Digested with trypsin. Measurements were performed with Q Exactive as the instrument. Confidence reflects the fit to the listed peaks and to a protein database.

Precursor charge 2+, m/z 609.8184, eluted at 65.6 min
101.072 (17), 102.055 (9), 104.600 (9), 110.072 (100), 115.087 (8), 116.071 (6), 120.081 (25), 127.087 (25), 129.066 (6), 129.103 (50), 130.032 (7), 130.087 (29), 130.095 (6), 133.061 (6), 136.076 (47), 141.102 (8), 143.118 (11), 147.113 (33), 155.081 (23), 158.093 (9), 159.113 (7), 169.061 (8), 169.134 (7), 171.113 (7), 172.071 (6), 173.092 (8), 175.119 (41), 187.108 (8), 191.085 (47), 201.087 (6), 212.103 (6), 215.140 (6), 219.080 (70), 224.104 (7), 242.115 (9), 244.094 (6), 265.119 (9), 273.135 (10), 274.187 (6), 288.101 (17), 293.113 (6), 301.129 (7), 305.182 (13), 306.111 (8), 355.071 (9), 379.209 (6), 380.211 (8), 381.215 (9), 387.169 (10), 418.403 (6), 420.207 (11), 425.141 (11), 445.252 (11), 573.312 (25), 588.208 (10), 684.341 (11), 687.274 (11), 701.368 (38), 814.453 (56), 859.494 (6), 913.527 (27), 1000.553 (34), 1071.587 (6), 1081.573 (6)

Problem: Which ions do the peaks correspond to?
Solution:
immonium Q	101.072
b2-CH4SO	155.081
y1-NH3	158.093
y1	175.119
a2	191.085
b2	219.080
b3-CH4SO	242.115
y2	274.187
b3-H2O	288.101
b3	306.111
b4-H2O	387.169
y4	445.252
y5	573.312
y6-NH3	684.341
y6	701.368
y7	814.453
y8	913.527
y9	1000.553
y10	1071.587

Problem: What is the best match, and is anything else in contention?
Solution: M(+15.99)ASVLQQGNVR (99%)

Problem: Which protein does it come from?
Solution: UDP-3-O-acyl-N-acetylglucosamine deacetylase (lpxC, Q7WFS8), residues 62 to 72.

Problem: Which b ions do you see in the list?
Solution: b2 and b3.

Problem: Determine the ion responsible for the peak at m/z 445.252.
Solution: At m/z 445.252 the ion is y4, which denotes the last 4 residues (GNVR), charge 1+.